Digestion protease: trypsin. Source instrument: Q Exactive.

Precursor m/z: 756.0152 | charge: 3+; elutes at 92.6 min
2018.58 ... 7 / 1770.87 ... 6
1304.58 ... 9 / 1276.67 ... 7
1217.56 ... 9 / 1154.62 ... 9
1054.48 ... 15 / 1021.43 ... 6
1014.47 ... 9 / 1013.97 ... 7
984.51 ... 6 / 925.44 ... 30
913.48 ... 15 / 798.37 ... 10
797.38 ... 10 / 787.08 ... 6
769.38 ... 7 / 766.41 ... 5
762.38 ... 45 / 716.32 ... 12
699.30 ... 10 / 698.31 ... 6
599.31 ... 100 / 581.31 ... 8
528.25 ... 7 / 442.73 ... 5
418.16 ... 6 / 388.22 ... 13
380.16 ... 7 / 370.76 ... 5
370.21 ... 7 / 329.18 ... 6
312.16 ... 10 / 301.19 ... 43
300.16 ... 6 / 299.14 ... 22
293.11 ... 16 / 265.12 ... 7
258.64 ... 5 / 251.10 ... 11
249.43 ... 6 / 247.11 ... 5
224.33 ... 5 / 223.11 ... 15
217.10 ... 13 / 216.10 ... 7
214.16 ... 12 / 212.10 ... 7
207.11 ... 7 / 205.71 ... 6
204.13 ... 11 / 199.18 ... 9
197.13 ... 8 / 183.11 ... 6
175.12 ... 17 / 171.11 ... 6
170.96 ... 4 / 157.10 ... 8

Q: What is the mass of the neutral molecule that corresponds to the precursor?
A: 2265.024 Da. Working: subtract the proton mass 1.00728 from the m/z, then multiply by 3.

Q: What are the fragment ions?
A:
m/z 599.31: y6
m/z 762.38: y7
m/z 301.19: y3
m/z 925.44: y8
m/z 299.14: PNS internal
m/z 293.11: YE internal
m/z 223.11: SY-CO internal
m/z 1054.48: y9
m/z 388.22: y4
m/z 716.32: b7
m/z 214.16: a2
m/z 251.10: SY internal
m/z 204.13: y2
m/z 699.30: b7-NH3
m/z 797.38: b8-H2O
m/z 312.16: b3-NH3
m/z 798.37: b8-NH3
m/z 1217.56: y10
m/z 1304.58: y11
m/z 581.31: y6-H2O
m/z 157.10: GV internal
m/z 216.10: SQ internal
m/z 370.21: y4-H2O
m/z 212.10: PN internal
m/z 265.12: YE-CO internal
m/z 329.18: b3
m/z 418.16: SSQD internal
m/z 698.31: b7-H2O

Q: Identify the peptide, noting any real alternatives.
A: QISSQDGVFSYEYYPNSPGK [99%]

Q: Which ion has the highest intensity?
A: That's y6 at m/z 599.31, in other words the last 6 residues (PNSPGK), charge 1+.

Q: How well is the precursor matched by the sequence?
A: The expected m/z is 756.0148, making the error +0.5 ppm.